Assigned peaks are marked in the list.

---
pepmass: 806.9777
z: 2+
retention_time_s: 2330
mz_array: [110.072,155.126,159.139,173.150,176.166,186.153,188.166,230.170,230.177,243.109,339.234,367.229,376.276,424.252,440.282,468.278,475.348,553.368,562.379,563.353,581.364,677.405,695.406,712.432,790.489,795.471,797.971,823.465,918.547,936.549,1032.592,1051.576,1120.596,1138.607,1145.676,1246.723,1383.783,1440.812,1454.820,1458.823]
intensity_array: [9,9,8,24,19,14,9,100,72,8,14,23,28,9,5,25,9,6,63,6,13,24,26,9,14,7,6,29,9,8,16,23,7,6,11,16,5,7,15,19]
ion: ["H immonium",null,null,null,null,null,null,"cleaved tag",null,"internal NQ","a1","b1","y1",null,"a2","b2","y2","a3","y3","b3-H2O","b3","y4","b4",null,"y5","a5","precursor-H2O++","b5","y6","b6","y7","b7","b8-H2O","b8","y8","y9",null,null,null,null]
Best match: [TMT6plex]-HTLNQIDSVK[TMT6plex] (99%)
Modifications: a TMT 6/10/11-plex tag on the N-terminus and a TMT 6/10/11-plex tag on K10
Elemental formula: C65[13C]8H123N17[15N]2O21
Explained intensity: 70%
Bonds covered: 9 of 9
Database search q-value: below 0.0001
Protein: Alpha-2-HS-glycoprotein (AHSG, P12763)
Neutral mass: 1611.941 Da
Residues whose order the peaks leave open: none

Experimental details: The sample is from Homo sapiens. Peptides were generated by digestion with trypsin. Instrument: Q Exactive HF (fragmentation by HCD).